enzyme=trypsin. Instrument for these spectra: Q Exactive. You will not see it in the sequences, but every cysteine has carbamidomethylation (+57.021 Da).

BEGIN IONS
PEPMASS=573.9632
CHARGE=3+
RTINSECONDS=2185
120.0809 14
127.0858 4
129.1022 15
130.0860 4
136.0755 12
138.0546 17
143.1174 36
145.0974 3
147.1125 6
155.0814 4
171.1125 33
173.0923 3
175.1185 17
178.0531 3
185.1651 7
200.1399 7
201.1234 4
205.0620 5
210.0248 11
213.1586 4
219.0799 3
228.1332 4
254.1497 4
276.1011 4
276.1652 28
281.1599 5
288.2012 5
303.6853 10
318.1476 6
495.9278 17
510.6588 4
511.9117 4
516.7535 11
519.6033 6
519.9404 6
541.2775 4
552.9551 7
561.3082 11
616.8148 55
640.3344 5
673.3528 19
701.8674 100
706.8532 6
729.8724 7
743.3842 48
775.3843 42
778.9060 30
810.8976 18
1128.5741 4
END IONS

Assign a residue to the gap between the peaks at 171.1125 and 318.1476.
The gap amounts to 147.0351; the matching residue is methionine (M) with oxidation at residue mass 147.0354.

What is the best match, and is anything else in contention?
VAM(ox)GLSLNEIDRETR
Match probability: 0.99

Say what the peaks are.
143.12 -> a2; 171.11 -> b2; 175.12 -> y1; 200.14 -> int(LN-CO); 201.12 -> int(LS); 205.06 -> int(M(ox)G); 219.08 -> int(AM(ox)); 228.13 -> int(LN); 254.15 -> b3-CH4SO; 276.10 -> int(AM(ox)G); 276.17 -> y2; 281.16 -> y4++; 318.15 -> b3; 516.75 -> y8++; 561.31 -> y4; 616.81 -> y10++; 673.35 -> y11++; 701.87 -> y12++; 743.38 -> y13-CH4SO++; 775.38 -> y13++; 778.91 -> y14-CH4SO++; 810.90 -> y14++; 1128.57 -> y9-NH3